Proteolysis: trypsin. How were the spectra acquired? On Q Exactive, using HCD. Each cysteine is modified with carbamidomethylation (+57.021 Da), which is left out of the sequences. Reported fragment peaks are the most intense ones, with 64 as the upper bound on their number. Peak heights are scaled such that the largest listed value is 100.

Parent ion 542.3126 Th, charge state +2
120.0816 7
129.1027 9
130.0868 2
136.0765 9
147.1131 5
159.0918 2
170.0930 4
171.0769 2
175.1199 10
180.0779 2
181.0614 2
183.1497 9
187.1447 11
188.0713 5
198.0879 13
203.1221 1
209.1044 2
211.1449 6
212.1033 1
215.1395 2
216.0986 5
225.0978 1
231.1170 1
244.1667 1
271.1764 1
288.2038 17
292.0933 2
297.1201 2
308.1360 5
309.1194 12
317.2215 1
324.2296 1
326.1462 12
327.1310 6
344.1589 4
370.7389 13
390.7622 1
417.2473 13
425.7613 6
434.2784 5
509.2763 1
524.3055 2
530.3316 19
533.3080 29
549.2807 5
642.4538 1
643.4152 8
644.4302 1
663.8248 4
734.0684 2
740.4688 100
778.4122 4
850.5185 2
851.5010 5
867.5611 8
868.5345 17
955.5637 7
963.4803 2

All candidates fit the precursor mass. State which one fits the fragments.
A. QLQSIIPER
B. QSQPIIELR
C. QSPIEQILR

B (QSQPIIELR).

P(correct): 99%
Explained peaks:
175.1199  y1+
183.1497  int PI-CO
198.0879  b2-H2O+
211.1449  int PI
216.0986  b2+
271.1764  y2-NH3+
288.2038  y2+
324.2296  int PII
326.1462  b3-H2O+
327.1310  b3-NH3+
344.1589  b3+
370.7389  y6++
417.2473  y3+
425.7613  y7-H2O++
530.3316  y4+
533.3080  p-H2O++
643.4152  y5+
740.4688  y6+
778.4122  b7-H2O+
850.5185  y7-H2O+
851.5010  y7-NH3+
868.5345  y7+
955.5637  y8+